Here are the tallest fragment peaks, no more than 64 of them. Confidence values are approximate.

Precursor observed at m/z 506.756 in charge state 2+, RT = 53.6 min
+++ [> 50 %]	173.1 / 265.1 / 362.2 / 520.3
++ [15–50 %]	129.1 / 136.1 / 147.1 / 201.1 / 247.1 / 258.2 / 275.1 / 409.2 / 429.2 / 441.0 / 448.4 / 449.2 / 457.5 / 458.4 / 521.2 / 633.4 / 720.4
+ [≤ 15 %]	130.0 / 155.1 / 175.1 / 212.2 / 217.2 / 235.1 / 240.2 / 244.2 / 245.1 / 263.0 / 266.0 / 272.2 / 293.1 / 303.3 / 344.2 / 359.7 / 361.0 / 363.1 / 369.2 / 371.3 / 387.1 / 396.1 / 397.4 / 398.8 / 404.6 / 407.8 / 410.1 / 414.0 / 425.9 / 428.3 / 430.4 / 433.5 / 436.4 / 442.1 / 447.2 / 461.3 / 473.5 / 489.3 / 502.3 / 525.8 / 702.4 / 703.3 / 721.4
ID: EYSIASSQK
Reliability: 0.99
Mods: none; Bond coverage: 6 of 8; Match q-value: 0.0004; Measured neutral mass: 1011.497 Da; Order not fixed by the main ion series: E1-Y2, S7-Q8
Identified fragments:
ion	m/z
y1-H2O	129.1
Imm-Y	136.1
y1	147.1
y2-NH3	258.2
a2	265.1
y2 or b2-H2O	275.1
b2	293.1
y3-H2O	344.2
y3	362.2
y3 isotope	363.1
y4	449.2
y5-H2O	502.3
y5	520.3
y5 isotope	521.2
y6	633.4
y7-H2O	702.4
y7	720.4
y7 isotope	721.4

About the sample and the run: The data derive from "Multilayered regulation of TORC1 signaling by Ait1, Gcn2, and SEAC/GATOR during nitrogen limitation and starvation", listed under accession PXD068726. The sample was obtained from Saccharomyces cerevisiae. enzyme=trypsin. Instrument | Orbitrap Fusion Lumos. Expect fragment mass errors of up to 0.5 m/z.